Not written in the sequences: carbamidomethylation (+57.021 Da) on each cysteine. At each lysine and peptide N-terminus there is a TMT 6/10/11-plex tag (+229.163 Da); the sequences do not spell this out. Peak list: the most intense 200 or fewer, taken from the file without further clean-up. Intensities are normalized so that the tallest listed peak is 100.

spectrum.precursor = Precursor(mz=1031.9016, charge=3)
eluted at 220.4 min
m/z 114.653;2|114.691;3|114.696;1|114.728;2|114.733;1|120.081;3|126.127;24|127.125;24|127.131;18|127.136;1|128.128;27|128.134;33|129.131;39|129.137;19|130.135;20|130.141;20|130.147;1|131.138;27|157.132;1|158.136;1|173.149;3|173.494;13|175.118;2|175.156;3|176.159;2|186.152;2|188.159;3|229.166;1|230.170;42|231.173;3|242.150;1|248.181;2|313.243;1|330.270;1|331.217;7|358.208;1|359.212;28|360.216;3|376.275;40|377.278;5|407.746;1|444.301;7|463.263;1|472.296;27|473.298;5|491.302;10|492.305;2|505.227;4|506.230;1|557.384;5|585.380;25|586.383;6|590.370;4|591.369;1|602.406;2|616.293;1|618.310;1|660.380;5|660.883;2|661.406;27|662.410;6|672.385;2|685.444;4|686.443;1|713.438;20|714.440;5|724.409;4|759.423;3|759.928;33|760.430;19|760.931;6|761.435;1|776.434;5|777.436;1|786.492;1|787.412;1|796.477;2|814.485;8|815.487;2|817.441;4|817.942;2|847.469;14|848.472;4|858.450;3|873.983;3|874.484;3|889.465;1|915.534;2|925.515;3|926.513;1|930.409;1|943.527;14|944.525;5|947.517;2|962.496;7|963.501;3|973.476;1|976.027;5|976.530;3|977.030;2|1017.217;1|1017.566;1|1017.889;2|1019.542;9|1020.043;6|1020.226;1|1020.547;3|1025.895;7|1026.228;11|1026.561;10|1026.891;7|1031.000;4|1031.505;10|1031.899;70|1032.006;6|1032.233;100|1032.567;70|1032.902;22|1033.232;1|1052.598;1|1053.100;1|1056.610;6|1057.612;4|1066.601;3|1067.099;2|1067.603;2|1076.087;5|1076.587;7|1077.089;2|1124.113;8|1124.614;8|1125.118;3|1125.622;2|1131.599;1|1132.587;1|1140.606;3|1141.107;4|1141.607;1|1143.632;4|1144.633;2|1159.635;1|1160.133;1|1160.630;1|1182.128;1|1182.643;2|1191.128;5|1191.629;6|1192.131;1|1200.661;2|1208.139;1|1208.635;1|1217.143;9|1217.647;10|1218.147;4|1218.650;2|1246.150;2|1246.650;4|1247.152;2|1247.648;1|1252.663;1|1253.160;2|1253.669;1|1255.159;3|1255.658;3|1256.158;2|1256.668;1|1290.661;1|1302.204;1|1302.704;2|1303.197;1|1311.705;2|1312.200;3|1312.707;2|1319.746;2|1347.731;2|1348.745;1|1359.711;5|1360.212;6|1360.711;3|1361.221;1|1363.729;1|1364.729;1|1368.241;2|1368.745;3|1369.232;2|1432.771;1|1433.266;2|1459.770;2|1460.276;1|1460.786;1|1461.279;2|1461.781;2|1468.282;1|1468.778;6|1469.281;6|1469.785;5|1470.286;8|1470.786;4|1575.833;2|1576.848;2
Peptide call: ELLQTELSGFLDAQKDADAVDK - 0.99
Molecular formula: C128[13C]12H228N29[15N]3O45
Mass error: -0.7 ppm
Intensity explained: 89%
Cleavages seen: 21 of 21
Precursor neutral mass: 3092.683 Da
Interpreted peaks: 376.275 is y1; 491.302 is y2; 590.370 is y3; 661.406 is y4; 776.434 is y5; 847.469 is y6; 962.496 is y7; 1319.746 is y8; 660.380 is y8²⁺; 724.409 is y9²⁺; 759.928 is y10²⁺; 817.441 is y11²⁺; 873.983 is y12²⁺; 947.517 is y13²⁺; 976.027 is y14²⁺; 1019.542 is y15²⁺; 1076.087 is y16²⁺; 1140.606 is y17²⁺; 1191.128 is y18²⁺; 1255.159 is y19²⁺; 1311.705 is y20²⁺; 1368.241 is y21²⁺; 359.212 is b1; 472.296 is b2; 585.380 is b3; 713.438 is b4; 814.485 is b5; 943.527 is b6; 1056.610 is b7; 1143.632 is b8; 1200.661 is b9; 1347.731 is b10; 1575.833 is b12; 1066.601 is b15²⁺; 1124.113 is b16²⁺; 1159.635 is b17²⁺; 1217.143 is b18²⁺; 1252.663 is b19²⁺; 1302.204 is b20²⁺; 1359.711 is b21²⁺; 1131.599 is y17-H2O²⁺; 1182.128 is y18-H2O²⁺; 1246.150 is y19-H2O²⁺; 1246.650 is y19-NH3²⁺; 796.477 is b5-H2O; 925.515 is b6-H2O; 1208.139 is b18-H2O²⁺; 331.217 is a1; 444.301 is a2; 557.384 is a3; 685.444 is a4; 786.492 is a5; 915.534 is a6; 1025.895 is precursor-H2O³⁺; 1031.899 is precursor³⁺; 242.150 is int. LQ; 672.385 is int. DAQK; 120.081 is immonium F; 230.170 is intact tag; 126.127 is reporter ion; 127.125 is reporter ion; 127.131 is reporter ion; 127.136 is reporter ion; 128.128 is reporter ion; 128.134 is reporter ion; 129.131 is reporter ion; 129.137 is reporter ion; 130.135 is reporter ion; 130.141 is reporter ion; 130.147 is reporter ion; 131.138 is reporter ion; 231.173 is intact tag iso1; 360.216 is b1 iso1; 377.278 is y1 iso1; 473.298 is b2 iso1; 492.305 is y2 iso1; 586.383 is b3 iso1; 591.369 is y3 iso1; 660.883 is y8²⁺ iso1; 662.410 is y4 iso1; 686.443 is a4 iso1; 714.440 is b4 iso1; 760.430 is y10²⁺ iso1; 760.931 is y10²⁺ iso2; 761.435 is y10²⁺ iso3; 777.436 is y5 iso1; 815.487 is b5 iso1; 817.942 is y11²⁺ iso1; 848.472 is y6 iso1; 874.484 is y12²⁺ iso1; 926.513 is b6-H2O iso1; 944.525 is b6 iso1; 963.501 is y7 iso1; 976.530 is y14²⁺ iso1; 977.030 is y14²⁺ iso2; 1020.043 is y15²⁺ iso1; 1020.547 is y15²⁺ iso2; 1026.228 is precursor-H2O³⁺ iso1; 1026.561 is precursor-H2O³⁺ iso2; 1026.891 is precursor-H2O³⁺ iso3; 1032.233 is precursor³⁺ iso1; 1032.567 is precursor³⁺ iso2; 1032.902 is precursor³⁺ iso3; 1057.612 is b7 iso1; 1067.099 is b15²⁺ iso1; 1067.603 is b15²⁺ iso2; 1076.587 is y16²⁺ iso1; 1077.089 is y16²⁺ iso2; 1124.614 is b16²⁺ iso1; 1125.118 is b16²⁺ iso2; 1125.622 is b16²⁺ iso3; 1141.107 is y17²⁺ iso1; 1141.607 is y17²⁺ iso2; 1144.633 is b8 iso1; 1160.133 is b17²⁺ iso1; 1160.630 is b17²⁺ iso2; 1191.629 is y18²⁺ iso1; 1192.131 is y18²⁺ iso2; 1208.635 is b18-H2O²⁺ iso1; 1217.647 is b18²⁺ iso1; 1218.147 is b18²⁺ iso2; 1218.650 is b18²⁺ iso3; 1247.152 is y19-NH3²⁺ iso1; 1247.648 is y19-NH3²⁺ iso2; 1253.160 is b19²⁺ iso1; 1253.669 is b19²⁺ iso2; 1255.658 is y19²⁺ iso1; 1256.158 is y19²⁺ iso2; 1256.668 is y19²⁺ iso3; 1302.704 is b20²⁺ iso1; 1303.197 is b20²⁺ iso2; 1312.200 is y20²⁺ iso1; 1312.707 is y20²⁺ iso2; 1348.745 is b10 iso1; 1360.212 is b21²⁺ iso1; 1360.711 is b21²⁺ iso2; 1361.221 is b21²⁺ iso3; 1368.745 is y21²⁺ iso1; 1576.848 is b12 iso1

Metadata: Organism: Sus scrofa domesticus. Sample details: strain: Large White; material: myocardial tissue. The digestion used trypsin. Data were collected with HCD fragmentation on Orbitrap Fusion.